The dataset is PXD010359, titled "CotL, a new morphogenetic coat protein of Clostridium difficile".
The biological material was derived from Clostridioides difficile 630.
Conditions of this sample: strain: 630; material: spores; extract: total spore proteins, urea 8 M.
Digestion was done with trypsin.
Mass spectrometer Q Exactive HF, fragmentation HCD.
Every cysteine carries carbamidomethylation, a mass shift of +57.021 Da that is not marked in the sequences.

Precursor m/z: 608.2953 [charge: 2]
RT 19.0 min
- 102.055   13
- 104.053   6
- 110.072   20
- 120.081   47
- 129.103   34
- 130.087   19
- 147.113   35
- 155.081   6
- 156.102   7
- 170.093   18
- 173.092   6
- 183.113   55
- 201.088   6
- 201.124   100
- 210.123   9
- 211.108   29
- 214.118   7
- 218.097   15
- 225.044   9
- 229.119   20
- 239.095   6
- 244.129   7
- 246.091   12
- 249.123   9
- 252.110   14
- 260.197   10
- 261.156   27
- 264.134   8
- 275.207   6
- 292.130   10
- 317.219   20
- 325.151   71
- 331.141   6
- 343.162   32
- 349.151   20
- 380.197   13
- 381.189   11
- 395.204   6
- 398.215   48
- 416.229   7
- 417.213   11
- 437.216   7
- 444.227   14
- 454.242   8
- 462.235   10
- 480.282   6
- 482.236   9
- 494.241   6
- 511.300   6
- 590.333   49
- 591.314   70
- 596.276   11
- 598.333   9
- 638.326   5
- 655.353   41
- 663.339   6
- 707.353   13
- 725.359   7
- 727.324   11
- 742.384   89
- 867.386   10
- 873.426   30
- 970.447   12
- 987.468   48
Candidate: EVNMSGSIHNK
P(correct): 99%
PTMs: none; Molecular formula: C49H82N16O18S; Error: +3.8 ppm; Explained intensity: 61%; Protein match: endopeptidase La (CD630_05640, Q189A7); Organism: Clostridioides difficile; Precursor neutral mass: 1214.576 Da; Order taken from the database: E1-V2
Assigned peaks: 102.06 = a1 | 104.05 = imm M | 110.07 = imm H | 129.10 = y1-H2O | 130.09 = y1-NH3 | 147.11 = y1 | 201.12 = a2 | 211.11 = b2-H2O | 214.12 = internal-VN | 218.10 = internal-NM-CO | 229.12 = b2 | 244.13 = y2-NH3 | 246.09 = internal-NM | 252.11 = internal-HN | 261.16 = y2 | 325.15 = b3-H2O | 343.16 = b3 | 381.19 = y3-NH3 | 395.20 = internal-GSIH | 398.22 = y3 | 437.22 = y8++ | 494.24 = y9++ | 511.30 = y4 | 598.33 = y5 | 638.33 = y6-NH3 | 655.35 = y6 | 725.36 = y7-NH3 | 742.38 = y7 | 873.43 = y8 | 970.45 = y9-NH3 | 987.47 = y9